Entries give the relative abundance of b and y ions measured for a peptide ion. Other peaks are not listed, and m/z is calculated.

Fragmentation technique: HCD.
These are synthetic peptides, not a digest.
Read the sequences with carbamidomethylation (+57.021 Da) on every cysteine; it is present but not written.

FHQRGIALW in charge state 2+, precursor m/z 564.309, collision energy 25
(205.097,42%) = y1
(285.135,31%) = b2
(318.181,23%) = y2
(370.204,6%) = b6(2+)
(389.218,4%) = y3
(405.722,58%) = b7(2+)
(413.193,4%) = b3
(462.264,100%) = b8(2+)
(490.775,30%) = y8(2+)
(569.294,3%) = b4
(626.316,1%) = b5
(715.425,5%) = y6
(739.400,17%) = b6
(810.437,43%) = b7
(843.484,40%) = y7
(923.521,52%) = b8
(980.542,2%) = y8

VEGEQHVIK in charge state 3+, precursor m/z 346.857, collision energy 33
(147.113,100%) = y1
(229.118,11%) = b2
(248.666,2%) = y4(2+)
(260.197,36%) = y2
(286.140,2%) = b3
(312.695,2%) = y5(2+)
(359.265,15%) = y3
(405.727,8%) = y7(2+)
(496.324,20%) = y4
(624.383,9%) = y5
(680.300,9%) = b6
(753.425,3%) = y6
(810.447,7%) = y7

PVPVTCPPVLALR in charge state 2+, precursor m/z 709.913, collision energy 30
(175.119,4%) = y1
(197.128,35%) = b2
(294.181,4%) = b3
(359.240,1%) = y3
(383.253,13%) = y7(2+)
(393.250,3%) = b4
(463.268,2%) = y8(2+)
(472.324,1%) = y4
(494.297,1%) = b5
(513.792,5%) = y9(2+)
(611.852,100%) = y11(2+)
(654.328,3%) = b6
(661.387,4%) = y12(2+)
(668.445,6%) = y6
(751.381,1%) = b7
(765.498,67%) = y7
(925.529,22%) = y8
(947.502,1%) = b9
(1026.576,51%) = y9
(1125.645,8%) = y10
(1222.698,34%) = y11

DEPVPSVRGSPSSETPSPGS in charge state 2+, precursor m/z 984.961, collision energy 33
(245.077,12%) = b2
(260.124,100%) = y3
(342.130,19%) = b3
(347.156,7%) = y4
(441.198,4%) = b4
(444.209,26%) = y5
(545.257,7%) = y6
(764.866,4%) = y16(2+)
(880.452,1%) = b8
(945.416,2%) = y10
(1024.506,4%) = b10
(1208.591,2%) = b12
(1245.571,2%) = y13
(1424.665,4%) = b14
(1525.713,3%) = b15
(1528.724,6%) = y16

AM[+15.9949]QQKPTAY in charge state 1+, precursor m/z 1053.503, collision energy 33
(219.080,51%) = b2
(347.138,70%) = b3
(451.219,43%) = y4
(475.197,100%) = b4
(579.314,76%) = y5
(603.292,17%) = b5
(700.345,10%) = b6
(835.431,12%) = y7
(872.429,23%) = b8

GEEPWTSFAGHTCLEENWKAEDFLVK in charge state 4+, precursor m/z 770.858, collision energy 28
(147.113,28%) = y1
(187.071,100%) = b2
(246.181,22%) = y2
(316.114,19%) = b3
(359.265,4%) = y3
(506.334,21%) = y4
(568.311,5%) = y9(2+)
(621.361,4%) = y5
(625.332,11%) = y10(2+)
(673.660,5%) = y16(3+)
(689.854,6%) = y11(2+)
(716.346,18%) = y18(3+)
(750.403,12%) = y6
(754.375,13%) = y12(2+)
(765.369,23%) = y19(3+)
(794.379,47%) = y20(3+)
(821.440,43%) = y7
(828.062,87%) = y21(3+)
(890.088,30%) = y22(3+)
(890.932,6%) = y14(2+)
(922.439,59%) = y23(3+)
(941.456,27%) = y15(2+)
(949.535,15%) = y8
(1008.468,5%) = y25(3+)
(1009.986,7%) = y16(2+)
(1038.496,21%) = y17(2+)
(1074.015,14%) = y18(2+)
(1147.549,8%) = y19(2+)
(1191.065,9%) = y20(2+)
(1241.589,22%) = y21(2+)

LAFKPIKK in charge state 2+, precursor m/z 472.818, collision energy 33
(147.113,39%) = y1
(185.128,30%) = b2
(275.208,25%) = y2
(307.223,3%) = y5(2+)
(332.197,7%) = b3
(380.758,17%) = y6(2+)
(388.292,4%) = y3
(416.276,35%) = y7(2+)
(460.292,4%) = b4
(485.345,100%) = y4
(557.345,10%) = b5
(613.440,28%) = y5
(670.429,7%) = b6
(760.508,51%) = y6
(798.524,4%) = b7
(831.545,34%) = y7

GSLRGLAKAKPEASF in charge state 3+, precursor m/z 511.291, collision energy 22
(166.086,53%) = y1
(253.118,28%) = y2
(292.679,1%) = b6(2+)
(324.155,2%) = y3
(328.198,2%) = b7(2+)
(375.195,1%) = y7(2+)
(392.245,8%) = b8(2+)
(414.246,1%) = b4
(427.764,6%) = b9(2+)
(439.243,8%) = y8(2+)
(474.761,4%) = y9(2+)
(491.811,15%) = b10(2+)
(550.251,7%) = y5
(584.352,6%) = b6
(604.859,12%) = b12(2+)
(640.378,53%) = b13(2+)
(655.389,18%) = b7
(678.346,4%) = y6
(683.894,100%) = b14(2+)
(694.406,2%) = y13(2+)
(749.383,15%) = y7
(783.484,2%) = b8
(877.478,1%) = y8

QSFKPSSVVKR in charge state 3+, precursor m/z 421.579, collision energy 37
(175.119,77%) = y1
(201.645,6%) = y3(2+)
(216.098,2%) = b2
(251.179,5%) = y4(2+)
(294.695,3%) = y5(2+)
(303.214,45%) = y2
(338.211,3%) = y6(2+)
(363.166,2%) = b3
(386.737,22%) = y7(2+)
(402.282,100%) = y3
(450.785,6%) = y8(2+)
(501.351,29%) = y4
(588.383,41%) = y5
(675.415,49%) = y6
(772.468,66%) = y7
(900.562,2%) = y8

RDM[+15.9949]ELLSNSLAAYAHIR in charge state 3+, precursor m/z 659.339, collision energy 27
(175.119,6%) = y1
(213.135,2%) = y3(2+)
(288.203,6%) = y2
(330.185,10%) = y5(2+)
(331.152,8%) = b5(2+)
(365.703,14%) = y6(2+)
(387.694,7%) = b6(2+)
(401.222,19%) = y7(2+)
(425.262,13%) = y3
(431.210,6%) = b7(2+)
(457.764,8%) = y8(2+)
(488.232,2%) = b8(2+)
(496.299,26%) = y4
(501.280,5%) = y9(2+)
(531.748,59%) = b9(2+)
(548.213,6%) = b4
(558.301,4%) = y10(2+)
(588.290,6%) = b10(2+)
(601.817,5%) = y11(2+)
(623.808,15%) = b11(2+)
(661.297,20%) = b5
(730.399,66%) = y6
(740.859,1%) = b13(2+)
(774.381,32%) = b6
(776.377,4%) = b14(2+)
(801.437,100%) = y7
(844.907,3%) = b15(2+)
(861.413,14%) = b7
(901.449,2%) = b16(2+)
(914.521,16%) = y8
(975.456,9%) = b8
(1001.553,7%) = y9
(1062.488,27%) = b9
(1115.596,3%) = y10
(1175.573,7%) = b10
(1202.628,4%) = y11
(1246.610,4%) = b11
(1317.647,4%) = b12
(1551.747,1%) = b14

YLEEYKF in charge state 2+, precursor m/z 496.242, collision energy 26
(166.086,11%) = y1
(277.155,38%) = b2
(294.181,17%) = y2
(406.197,5%) = b3
(414.711,3%) = y6(2+)
(457.245,17%) = y3
(535.240,7%) = b4
(586.287,12%) = y4
(698.303,10%) = b5
(715.330,100%) = y5
(828.414,34%) = y6

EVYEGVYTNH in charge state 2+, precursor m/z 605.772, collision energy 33
(156.077,59%) = y1
(229.118,51%) = b2
(270.120,54%) = y2
(371.167,54%) = y3
(392.182,8%) = b3
(491.717,3%) = y8(2+)
(534.231,89%) = y4
(578.246,2%) = b5
(633.299,14%) = y5
(690.321,100%) = y6
(819.363,38%) = y7
(982.427,48%) = y8